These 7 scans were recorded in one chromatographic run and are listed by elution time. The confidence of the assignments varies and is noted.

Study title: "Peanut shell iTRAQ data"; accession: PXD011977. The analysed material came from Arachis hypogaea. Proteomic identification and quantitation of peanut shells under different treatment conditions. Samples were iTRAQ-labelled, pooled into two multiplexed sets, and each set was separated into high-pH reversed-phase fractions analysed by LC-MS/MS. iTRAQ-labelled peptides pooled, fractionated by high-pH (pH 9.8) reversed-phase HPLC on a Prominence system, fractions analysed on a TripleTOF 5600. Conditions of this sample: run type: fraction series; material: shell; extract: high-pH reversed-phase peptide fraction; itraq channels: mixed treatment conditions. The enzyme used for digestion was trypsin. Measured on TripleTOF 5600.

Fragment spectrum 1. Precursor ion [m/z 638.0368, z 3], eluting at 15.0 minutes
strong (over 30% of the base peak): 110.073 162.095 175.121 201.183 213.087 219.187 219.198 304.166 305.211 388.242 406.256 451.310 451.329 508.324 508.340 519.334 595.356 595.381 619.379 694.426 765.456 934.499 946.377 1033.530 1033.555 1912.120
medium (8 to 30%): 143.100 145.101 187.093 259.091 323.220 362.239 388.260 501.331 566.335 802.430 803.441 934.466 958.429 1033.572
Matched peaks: 451.310 = y1 +K(itraq8); 508.340 = y2 +G; 595.381 = y3 +S; 619.379 = b3 +(itraq8)-SIN; 934.499 = b6 +NSN; 1033.555 = b7 +V; 802.430 = b5-H2O
Putative peptide: (itraq8)-SINNSNVLAVSGK(itraq8) as its M+1 isotope
Estimated confidence: almost certain, 99%
Other possibilities: -
PTMs: an iTRAQ 8-plex tag on the N-terminus and an iTRAQ 8-plex tag on K13
Precursor neutral mass: 1911.089 Da (M+1 peak)

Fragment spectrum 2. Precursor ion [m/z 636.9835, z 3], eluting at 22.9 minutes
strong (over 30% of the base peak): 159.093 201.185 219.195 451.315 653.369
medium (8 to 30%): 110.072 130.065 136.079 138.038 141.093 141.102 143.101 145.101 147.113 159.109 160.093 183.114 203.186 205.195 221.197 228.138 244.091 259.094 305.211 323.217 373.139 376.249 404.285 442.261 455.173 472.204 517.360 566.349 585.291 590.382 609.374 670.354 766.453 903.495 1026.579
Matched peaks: 451.315 = y1 +K(itraq8); 566.349 = y2 +D; 653.369 = y3 +S; 766.453 = y4 +I; 228.138 = b2 +LN; 472.204 = b4 +ED; 585.291 = b5 +I; 455.173 = b4-NH3; 159.093 = immonium W; 305.211 = intact tag
Putative peptide: LNEDINEEWISDK(itraq8)
Estimated confidence: almost certain, 99%
Other possibilities: -
PTMs: an iTRAQ 8-plex tag on K13
Precursor neutral mass: 1907.929 Da

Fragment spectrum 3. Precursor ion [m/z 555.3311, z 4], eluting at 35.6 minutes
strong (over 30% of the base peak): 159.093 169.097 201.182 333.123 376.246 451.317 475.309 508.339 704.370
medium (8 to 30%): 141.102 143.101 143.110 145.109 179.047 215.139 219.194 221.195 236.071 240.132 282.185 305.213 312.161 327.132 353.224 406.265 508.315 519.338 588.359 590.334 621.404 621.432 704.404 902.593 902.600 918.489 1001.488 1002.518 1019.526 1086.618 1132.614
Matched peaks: 451.317 = y1 +K(itraq8); 508.339 = y2 +G; 621.432 = y3 +I; 902.600 = y6 +PAL; 376.246 = b1 +(itraq8)-A; 475.309 = b2 +V; 590.334 = b3 +N(deam); 918.489 = b6 +NVN(deam); 1019.526 = b7 +T; 1132.614 = b8 +I; 1002.518 = b7-NH3; 240.132 = APA internal; 305.213 = intact tag
Putative peptide: (itraq8)-AVN(deam)NVN(deam)TIIAPALIGK(itraq8)
Estimated confidence: about even, 60%
Other possibilities: (itraq8)-AVN(deam)N(deam)VNTIIAPALIGK(itraq8) - less likely, 25%; (itraq8)-AVNN(deam)VN(deam)TIIAPALIGK(itraq8) - less likely, 10%
The peaks do not settle the modification site.
Precursor neutral mass: 2217.295 Da

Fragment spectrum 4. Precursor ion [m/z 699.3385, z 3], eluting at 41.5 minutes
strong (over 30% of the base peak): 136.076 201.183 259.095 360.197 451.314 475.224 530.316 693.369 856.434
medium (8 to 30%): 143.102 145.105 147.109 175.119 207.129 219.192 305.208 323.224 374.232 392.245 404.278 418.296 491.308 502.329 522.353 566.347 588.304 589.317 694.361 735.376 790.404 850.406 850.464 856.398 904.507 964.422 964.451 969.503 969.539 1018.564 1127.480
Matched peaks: 175.119 = y1 +R; 360.197 = y3 +GQ; 475.224 = y4 +N(deam); 588.304 = y5 +L; 735.376 = y6 +F; 850.406 = y7 +N(deam); 964.451 = y8 +N; 392.245 = b1 +(itraq8)-S; 491.308 = b2 +V; 693.369 = b4 +SD; 856.434 = b5 +Y; 969.503 = b6 +L; 136.076 = immonium Y
Putative peptide: (itraq8)-SVSDYLYNN(deam)FLN(deam)GQR
Estimated confidence: highly likely, 95%
Other possibilities: -
PTMs: an iTRAQ 8-plex tag on the N-terminus, deamidation on N9 and deamidation on N12
Precursor neutral mass: 2094.994 Da

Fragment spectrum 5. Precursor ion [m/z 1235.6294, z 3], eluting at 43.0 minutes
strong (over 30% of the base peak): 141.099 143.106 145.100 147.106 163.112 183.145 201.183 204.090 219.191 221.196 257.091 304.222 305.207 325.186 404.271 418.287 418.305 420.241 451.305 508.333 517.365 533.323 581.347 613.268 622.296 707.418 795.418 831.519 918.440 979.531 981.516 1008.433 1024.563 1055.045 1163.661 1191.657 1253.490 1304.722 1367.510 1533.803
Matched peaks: 508.333 = y2 +GK(itraq8); 1024.563 = y8; 981.516 = b7; 1191.657 = b9 +PI
Putative peptide: (itraq8)-LYASQGGPIILSQIENEYGN(deam)IDGPYGAAGK(itraq8)
Estimated confidence: less likely, 25%
Other possibilities: (itraq8)-LYASQGGPIILSQIEN(deam)EYGNIDGPYGAAGK(itraq8) - less likely, 20%; (itraq8)-LYASQGGPIILSQIENEYGNIDGPYGAAGK(itraq8) as its M+1 isotope - less likely, 10%
Either deamidation, or the instrument picked a heavier isotope.
Precursor neutral mass: 3703.866 Da

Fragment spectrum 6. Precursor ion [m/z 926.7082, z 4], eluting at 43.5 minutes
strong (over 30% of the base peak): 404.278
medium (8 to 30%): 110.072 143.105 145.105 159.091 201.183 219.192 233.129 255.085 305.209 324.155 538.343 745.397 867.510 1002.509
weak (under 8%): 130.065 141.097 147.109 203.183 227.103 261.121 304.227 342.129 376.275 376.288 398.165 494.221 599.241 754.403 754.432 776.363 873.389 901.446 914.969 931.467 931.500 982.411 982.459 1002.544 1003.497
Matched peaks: 538.343 = y2 +SK(itraq8); 867.510 = y5 +LTD; 914.969 = y13 2+; 404.278 = b1 +(itraq8)-V; 745.397 = b4 +PDE; 931.467 = b5 +W; 1002.509 = b6 +A; 376.288 = a1; 227.103 = PE internal; 261.121 = PY internal; 342.129 = PDE internal; 398.165 = PGEN internal; 599.241 = PDEWA internal; 110.072 = immonium H; 159.091 = immonium W; 305.209 = intact tag
Putative peptide: (itraq8)-VPDEWAPPETSPYTPGENLQHWLTDSK(itraq8) as its M+1 isotope
Estimated confidence: highly likely, 90%
Other possibilities: -
PTMs: an iTRAQ 8-plex tag on the N-terminus and an iTRAQ 8-plex tag on K27
Precursor neutral mass: 3702.804 Da (M+1 peak)

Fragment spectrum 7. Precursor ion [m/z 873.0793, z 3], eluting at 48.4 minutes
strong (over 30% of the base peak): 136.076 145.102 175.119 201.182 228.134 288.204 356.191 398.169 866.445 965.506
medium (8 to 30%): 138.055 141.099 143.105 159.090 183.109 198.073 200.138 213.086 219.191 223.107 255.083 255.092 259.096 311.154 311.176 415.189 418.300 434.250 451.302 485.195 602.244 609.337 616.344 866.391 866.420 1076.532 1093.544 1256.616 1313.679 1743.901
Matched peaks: 175.119 = y1 +R; 288.204 = y2 +L; 616.344 = y5 +NVD; 866.445 = y7 +SY; 965.506 = y8 +V; 1093.544 = y9 +Q; 1256.616 = y10 +Y; 228.134 = b2 +NL; 356.191 = b3 +Q; 1076.532 = y9-NH3; 609.337 = b6-H2O; 200.138 = a2; 213.086 = PD internal; 398.169 = PDGQ internal; 136.076 = immonium Y
Putative peptide: NLQVTASYPDGQSYQVSYNVDLR
Estimated confidence: highly likely, 90%
Other possibilities: -
PTMs: none
Precursor neutral mass: 2616.216 Da